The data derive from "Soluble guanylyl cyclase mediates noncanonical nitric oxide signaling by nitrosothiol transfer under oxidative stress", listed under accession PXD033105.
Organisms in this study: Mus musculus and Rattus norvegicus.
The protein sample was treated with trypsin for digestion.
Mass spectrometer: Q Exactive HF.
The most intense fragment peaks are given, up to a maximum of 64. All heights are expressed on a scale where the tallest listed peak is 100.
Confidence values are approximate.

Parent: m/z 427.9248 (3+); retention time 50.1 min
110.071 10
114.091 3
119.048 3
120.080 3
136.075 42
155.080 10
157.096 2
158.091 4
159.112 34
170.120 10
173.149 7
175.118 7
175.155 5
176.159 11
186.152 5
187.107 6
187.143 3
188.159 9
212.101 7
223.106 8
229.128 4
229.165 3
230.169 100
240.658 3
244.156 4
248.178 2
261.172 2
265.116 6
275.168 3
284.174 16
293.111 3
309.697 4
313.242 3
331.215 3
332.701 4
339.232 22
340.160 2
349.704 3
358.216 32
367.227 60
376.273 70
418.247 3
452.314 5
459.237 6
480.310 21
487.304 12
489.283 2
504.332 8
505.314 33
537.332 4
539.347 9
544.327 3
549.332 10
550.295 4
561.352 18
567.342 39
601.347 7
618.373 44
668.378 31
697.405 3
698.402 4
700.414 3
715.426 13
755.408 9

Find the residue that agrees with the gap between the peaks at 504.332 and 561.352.
Delta = 57.020; match: glycine (G) (residue mass 57.021).

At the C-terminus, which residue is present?
The residue is lysine (K).

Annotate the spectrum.
- cleaved tag, 230.169
- y1, 376.273
- b1, 367.227
- y4, 618.373
- b3, 567.342
- y5²⁺, 358.216
- a1, 339.232
- b2, 480.310
- y3, 561.352
- b3²⁺, 284.174
- y5, 715.426
- y2-NH3, 487.304
- b3-H2O, 549.332
- H immonium, 110.071
- int. PG, 155.080
- a3, 539.347
- y2, 504.332
- y4-NH3, 601.347
- int. PGG, 212.101
- a2, 452.314
- y2-NH3²⁺, 244.156
- y5-NH3, 698.402
- b4²⁺, 332.701
- b3-H2O²⁺, 275.168
- b2²⁺, 240.658
- y5-NH3²⁺, 349.704
- y3-NH3, 544.327
- int. PGGQ, 340.160

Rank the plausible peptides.
(tmt)-HLSPGGQK(tmt) (very high, 99%)